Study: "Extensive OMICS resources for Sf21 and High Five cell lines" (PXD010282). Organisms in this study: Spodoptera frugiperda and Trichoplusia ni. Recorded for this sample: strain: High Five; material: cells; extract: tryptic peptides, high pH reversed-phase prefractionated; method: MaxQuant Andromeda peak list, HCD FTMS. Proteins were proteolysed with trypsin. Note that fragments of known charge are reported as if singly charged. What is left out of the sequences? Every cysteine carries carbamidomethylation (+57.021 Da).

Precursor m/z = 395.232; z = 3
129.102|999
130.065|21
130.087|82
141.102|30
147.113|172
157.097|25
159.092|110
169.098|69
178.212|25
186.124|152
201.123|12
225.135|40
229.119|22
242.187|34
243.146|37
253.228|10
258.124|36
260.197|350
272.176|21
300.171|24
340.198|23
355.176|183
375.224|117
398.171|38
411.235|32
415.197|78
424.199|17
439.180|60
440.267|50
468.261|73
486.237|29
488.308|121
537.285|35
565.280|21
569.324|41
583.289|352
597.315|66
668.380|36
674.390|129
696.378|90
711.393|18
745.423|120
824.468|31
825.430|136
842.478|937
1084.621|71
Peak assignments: 147.113 (y1) | 260.197 (y2) | 375.224 (y3) | 488.308 (y4) | 674.390 (y5) | 745.423 (y6) | 842.478 (y7) | 1084.621 (y10) | 157.097 (b2) | 696.378 (b7) | 130.087 (y1-NH3) | 242.187 (y2-H2O) | 824.468 (y7-H2O) | 129.102 (a2) | 186.124 (a3) | 141.102 (PA-CO internal) | 169.098 (PA internal) | 201.123 (LD-CO internal) | 229.119 (LD internal) | 243.146 (GGK internal) | 258.124 (AW internal) | 272.176 (WL-CO internal) | 300.171 (WL internal) | 340.198 (GGKP internal) | 355.176 (PAW internal) | 415.197 (WLD internal) | 468.261 (PAWL internal) | 486.237 (AWLD internal) | 583.289 (PAWLD internal) | 159.092 (immonium W)
Proposed sequence: VGGKPAWLDLK
Reliability: almost certain
Modified residues: none
Chemical formula: C56H90N14O14
Backbone bonds with an ion: 9 of 10
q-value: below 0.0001
From protein: Programmed cell death protein 2 (LOC113495119, A0A7E5VML1)
Position in protein: 29-39
Organism: Trichoplusia ni
Neutral mass: 1182.674 Da